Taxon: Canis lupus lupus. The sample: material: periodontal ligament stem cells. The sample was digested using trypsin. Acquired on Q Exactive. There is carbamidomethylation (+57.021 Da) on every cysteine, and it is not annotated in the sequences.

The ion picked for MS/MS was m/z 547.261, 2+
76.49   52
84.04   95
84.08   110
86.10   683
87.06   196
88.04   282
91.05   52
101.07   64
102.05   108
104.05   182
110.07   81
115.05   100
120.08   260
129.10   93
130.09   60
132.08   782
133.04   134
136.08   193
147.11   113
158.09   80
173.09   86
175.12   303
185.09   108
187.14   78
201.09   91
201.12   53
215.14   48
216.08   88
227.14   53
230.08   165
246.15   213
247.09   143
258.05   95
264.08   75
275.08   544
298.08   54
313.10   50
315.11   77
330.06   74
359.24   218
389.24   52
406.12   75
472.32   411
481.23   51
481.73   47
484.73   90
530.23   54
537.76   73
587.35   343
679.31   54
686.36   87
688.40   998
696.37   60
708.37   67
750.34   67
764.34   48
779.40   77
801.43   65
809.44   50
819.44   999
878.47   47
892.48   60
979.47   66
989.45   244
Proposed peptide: NCMTDLLAR
P(correct): 99%
Modifications: only the fixed ones
Formula: C43H76N14O15S2
Stretches of unproven order: none
Fragment annotation: 86.10 imm L/I | 87.06 a1 | 88.04 imm D | 104.05 imm M | 133.04 imm C(cam) | 158.09 y1-17 | 175.12 y1 | 246.15 y2 | 247.09 a2 | 258.05 b2-17 | 275.08 b2 | 359.24 y3 | 406.12 b3 | 472.32 y4 | 481.23 y8-18^2+ | 481.73 y8-17^2+ | 587.35 y5 | 688.40 y6 | 801.43 y7-18 | 819.44 y7 | 979.47 y8